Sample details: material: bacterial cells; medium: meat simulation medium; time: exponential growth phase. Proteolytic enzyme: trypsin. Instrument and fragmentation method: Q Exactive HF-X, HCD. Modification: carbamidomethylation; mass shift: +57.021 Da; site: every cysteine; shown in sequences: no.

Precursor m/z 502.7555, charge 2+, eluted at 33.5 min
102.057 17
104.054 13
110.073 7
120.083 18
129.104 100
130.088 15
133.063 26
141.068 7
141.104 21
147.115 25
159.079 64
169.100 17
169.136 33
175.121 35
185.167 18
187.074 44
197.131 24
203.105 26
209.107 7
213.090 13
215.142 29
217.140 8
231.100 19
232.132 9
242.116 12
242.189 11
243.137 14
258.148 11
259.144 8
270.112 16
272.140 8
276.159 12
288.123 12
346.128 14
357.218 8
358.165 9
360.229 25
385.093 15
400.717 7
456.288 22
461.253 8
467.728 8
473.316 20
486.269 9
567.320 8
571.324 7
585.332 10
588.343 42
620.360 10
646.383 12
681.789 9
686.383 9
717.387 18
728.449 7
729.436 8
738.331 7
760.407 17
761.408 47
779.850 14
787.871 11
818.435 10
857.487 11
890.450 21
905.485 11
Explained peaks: 133.063 = y1 +N, 232.132 = y2 +V, 360.229 = y3 +K, 473.316 = y4 +I, 588.343 = y5 +D, 717.387 = y6 +E, 818.435 = y7 +T, 187.074 = b2 +DA, 288.123 = b3 +T, 456.288 = y4-NH3, 400.717 = y7-H2O^2, 270.112 = b3-H2O, 159.079 = a2, 346.128 = TED internal, 357.218 = DIK internal, 358.165 = EDI internal, 102.057 = imm E
Suggested sequence: DATEDIKVN
How sure: 99%
Modified residues: none
Calculated monoisotopic mass: 1003.4822 Da
Share of listed intensity explained: 32%
Cleavages seen: 7 of 8
Termini: one end was not made by the enzyme
Residues the ladder does not order: D1-A2